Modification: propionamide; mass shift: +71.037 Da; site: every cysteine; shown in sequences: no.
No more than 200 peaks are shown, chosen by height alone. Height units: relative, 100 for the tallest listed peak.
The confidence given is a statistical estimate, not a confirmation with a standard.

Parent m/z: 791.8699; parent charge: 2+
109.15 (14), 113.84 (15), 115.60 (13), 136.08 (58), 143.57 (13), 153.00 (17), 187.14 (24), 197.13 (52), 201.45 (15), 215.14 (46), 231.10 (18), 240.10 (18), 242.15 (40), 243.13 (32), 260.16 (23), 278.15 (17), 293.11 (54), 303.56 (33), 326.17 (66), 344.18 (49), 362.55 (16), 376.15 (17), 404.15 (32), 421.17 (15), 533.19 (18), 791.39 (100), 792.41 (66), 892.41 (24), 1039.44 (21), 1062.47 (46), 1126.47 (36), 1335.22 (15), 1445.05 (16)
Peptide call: LTELSM[Oxidation]QDEELMK, probability 99%
PTMs: oxidation on M6
Molecular formula: C65H111N15O26S2
Mass error: -0.9 ppm
Explained intensity: 37%
Bond coverage: 6 of 12
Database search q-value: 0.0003
Protein match: Mitochondrial import inner membrane translocase subunit Tim10 (TIMM10, Q2NKR1)
Fragment matches: 278.15 y2, 892.41 y7, 1039.44 y8, 1126.47 y9, 215.14 b2, 344.18 b3, 1062.47 y9-CH4SO, 197.13 b2-H2O, 326.17 b3-H2O, 187.14 a2

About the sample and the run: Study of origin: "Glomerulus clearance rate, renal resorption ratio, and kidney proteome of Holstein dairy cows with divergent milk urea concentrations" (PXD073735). Taxon: Bos taurus. Experimental condition: strain: German Holstein; material: kidney cortex and medulla; medium: total mixed ration, 15% crude protein. Digestion enzyme: trypsin. MS used: Q Exactive HF.